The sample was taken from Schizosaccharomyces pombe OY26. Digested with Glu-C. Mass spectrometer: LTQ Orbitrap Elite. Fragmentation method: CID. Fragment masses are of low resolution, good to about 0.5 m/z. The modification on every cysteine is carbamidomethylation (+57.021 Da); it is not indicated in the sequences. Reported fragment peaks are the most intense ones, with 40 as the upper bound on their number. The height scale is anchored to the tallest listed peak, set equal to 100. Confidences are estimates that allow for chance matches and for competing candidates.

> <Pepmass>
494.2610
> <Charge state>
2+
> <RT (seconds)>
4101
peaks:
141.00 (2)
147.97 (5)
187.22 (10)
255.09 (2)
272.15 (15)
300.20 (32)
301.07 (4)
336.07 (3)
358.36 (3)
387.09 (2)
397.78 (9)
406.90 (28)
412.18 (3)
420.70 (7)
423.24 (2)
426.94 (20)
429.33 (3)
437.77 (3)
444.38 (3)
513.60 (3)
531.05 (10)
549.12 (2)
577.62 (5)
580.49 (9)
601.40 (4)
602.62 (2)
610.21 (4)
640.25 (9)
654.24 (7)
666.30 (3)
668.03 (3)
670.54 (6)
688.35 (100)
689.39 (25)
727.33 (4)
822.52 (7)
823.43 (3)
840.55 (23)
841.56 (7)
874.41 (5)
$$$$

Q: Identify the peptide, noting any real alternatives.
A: LWSKDPIE 99%

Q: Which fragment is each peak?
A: 147.97 is y1, 272.15 is a2, 300.20 is b2, 387.09 is b3, 437.77 is y7 2+, 601.40 is y5, 688.35 is y6, 689.39 is y6 13C, 727.33 is b6, 822.52 is b7-H2O, 840.55 is b7, 841.56 is b7 13C, 874.41 is y7

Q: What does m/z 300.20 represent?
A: The annotation at m/z 300.20 is b2, which stands for the first 2 residues (LW), charge 1+.

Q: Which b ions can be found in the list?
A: b2, b3, b6 and b7.

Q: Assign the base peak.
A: The m/z 688.35 peak is y6, meaning the last 6 residues (SKDPIE), charge 1+.

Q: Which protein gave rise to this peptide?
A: Ubiquitin-conjugating enzyme E2-20 kDa (ubc11, O00103), residues 154 to 161.